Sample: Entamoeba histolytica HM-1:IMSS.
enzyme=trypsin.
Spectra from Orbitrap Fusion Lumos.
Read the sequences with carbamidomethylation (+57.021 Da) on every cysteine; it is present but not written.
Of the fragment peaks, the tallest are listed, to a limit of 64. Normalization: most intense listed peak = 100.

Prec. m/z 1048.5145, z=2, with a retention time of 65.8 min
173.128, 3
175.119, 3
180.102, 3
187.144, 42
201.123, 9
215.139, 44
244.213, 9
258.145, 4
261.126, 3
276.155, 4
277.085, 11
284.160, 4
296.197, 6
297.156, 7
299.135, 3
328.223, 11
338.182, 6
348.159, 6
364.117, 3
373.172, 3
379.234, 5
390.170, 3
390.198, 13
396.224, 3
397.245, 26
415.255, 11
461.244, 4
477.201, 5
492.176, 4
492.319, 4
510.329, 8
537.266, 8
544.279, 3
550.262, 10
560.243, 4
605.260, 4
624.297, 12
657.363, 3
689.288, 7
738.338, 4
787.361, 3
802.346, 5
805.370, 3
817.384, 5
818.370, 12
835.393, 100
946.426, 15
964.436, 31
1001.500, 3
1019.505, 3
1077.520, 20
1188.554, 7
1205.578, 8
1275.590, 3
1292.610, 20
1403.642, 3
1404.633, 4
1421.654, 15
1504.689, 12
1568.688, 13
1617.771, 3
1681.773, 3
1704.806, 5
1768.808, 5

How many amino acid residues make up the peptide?
The peptide is 18 residues long.

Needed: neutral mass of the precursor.
2095.014 Da, i.e. (m/z − 1.00728) × 2.

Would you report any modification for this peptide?
Yes. Reportable: oxidation on M6.

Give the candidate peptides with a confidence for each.
TILSIM(ox)ESQIEPNSFNEK - 99%

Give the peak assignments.
173.13 LS-CO internal, 187.14 a2, 201.12 LS internal, 215.14 b2, 258.15 y2-H2O, 261.13 IM(ox) internal, 276.16 y2, 277.09 M(ox)E internal, 299.14 PNS internal, 328.22 b3, 348.16 SIM(ox) internal, 364.12 M(ox)ES internal, 373.17 y3-NH3, 390.17 IM(ox)E internal, 390.20 y3, 397.25 b4-H2O, 415.26 b4, 461.24 LSIM(ox) internal, 477.20 SIM(ox)E internal, 492.18 M(ox)ESQ internal, 510.33 b5-H2O, 537.27 y4, 560.24 PNSFN internal, 624.30 y5, 657.36 b6-H2O, 689.29 PNSFNE internal, 738.34 y6, 817.38 y7-H2O, 818.37 y7-NH3, 835.39 y7, 946.43 y8-H2O, 964.44 y8, 1001.50 b9-H2O, 1019.51 b9, 1077.52 y9, 1188.55 y10-NH3, 1205.58 y10, 1275.59 y11-NH3, 1292.61 y11, 1403.64 y12-H2O, 1404.63 y12-NH3, 1421.65 y12, 1504.69 y13-CH4SO, 1568.69 y13, 1617.77 y14-CH4SO, 1681.77 y14, 1704.81 y15-CH4SO, 1768.81 y15